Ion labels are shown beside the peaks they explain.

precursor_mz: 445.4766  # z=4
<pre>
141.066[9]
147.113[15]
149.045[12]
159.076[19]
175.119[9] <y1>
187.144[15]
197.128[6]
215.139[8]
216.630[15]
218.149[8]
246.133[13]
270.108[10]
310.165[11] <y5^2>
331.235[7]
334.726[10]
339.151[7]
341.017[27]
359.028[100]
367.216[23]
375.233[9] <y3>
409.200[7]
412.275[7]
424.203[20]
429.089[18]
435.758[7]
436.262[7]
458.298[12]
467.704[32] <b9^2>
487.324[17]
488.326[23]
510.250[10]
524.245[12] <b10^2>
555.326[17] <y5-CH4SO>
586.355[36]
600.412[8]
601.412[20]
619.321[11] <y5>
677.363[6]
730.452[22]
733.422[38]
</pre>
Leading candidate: VGHSTAHDEIIPM(ox)SIR (90%)
Calculated mass: 1777.8781 Da
Mass error: -0.5 ppm
Intensity explained: 15%
Protein: Malectin (MLEC, A0AAA9TDE9)
Neutral mass: 1777.877 Da
Stretches of unproven order: V1-E9, P12-M13, S14-I15

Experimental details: The specimen is from Bos taurus. Recorded for this sample: material: testes parenchyma. Cleaved with trypsin. Fragmentation: HCD; instrument: Q Exactive.